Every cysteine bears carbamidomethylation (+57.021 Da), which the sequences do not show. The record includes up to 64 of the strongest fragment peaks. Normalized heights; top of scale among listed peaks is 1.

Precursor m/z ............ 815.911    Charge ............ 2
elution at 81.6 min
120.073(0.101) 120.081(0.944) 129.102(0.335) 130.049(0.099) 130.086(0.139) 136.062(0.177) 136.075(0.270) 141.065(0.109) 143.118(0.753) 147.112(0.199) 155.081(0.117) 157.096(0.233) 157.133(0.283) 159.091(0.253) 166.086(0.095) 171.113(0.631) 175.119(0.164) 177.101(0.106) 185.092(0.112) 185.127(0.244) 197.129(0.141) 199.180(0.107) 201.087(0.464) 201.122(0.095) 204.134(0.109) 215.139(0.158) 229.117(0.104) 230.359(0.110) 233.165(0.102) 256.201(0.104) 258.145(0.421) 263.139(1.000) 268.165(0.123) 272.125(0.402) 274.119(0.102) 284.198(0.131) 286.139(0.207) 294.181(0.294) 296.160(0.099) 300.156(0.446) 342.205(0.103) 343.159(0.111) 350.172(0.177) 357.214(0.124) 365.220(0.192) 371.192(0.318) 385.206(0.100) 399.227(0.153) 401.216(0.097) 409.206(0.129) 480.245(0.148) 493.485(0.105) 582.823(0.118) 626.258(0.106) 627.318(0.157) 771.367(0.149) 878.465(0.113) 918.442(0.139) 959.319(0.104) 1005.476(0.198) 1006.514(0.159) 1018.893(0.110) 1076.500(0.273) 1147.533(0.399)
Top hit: VAEAIAASFGSFADFK [0.99]
Molecular formula: C76H111N17O23 | Share of listed intensity explained: 44% | Bonds covered: 13 of 15 | Protein match: Superoxide dismutase [Fe] (sodB, P0AGD5) | Residues: 93-108 | Species: Escherichia coli | Neutral mass: 1629.807 Da | Order not fixed by the main ion series: V1-A2, G10-S11
What each peak is:
120.081 Imm-F
129.102 y1-H2O
130.086 y1-NH3
143.118 a2
147.112 y1
171.113 b2
272.125 internal-AEA
294.181 y2
300.156 b3
371.192 b4
385.206 internal-AEAI
409.206 y3
480.245 y4
627.318 y5
771.367 y7
918.442 y8
1005.476 y9
1076.500 y10
1147.533 y11

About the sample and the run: This one is from Escherichia coli. Proteins were subjected to digestion with trypsin. Acquired on Q Exactive with HCD.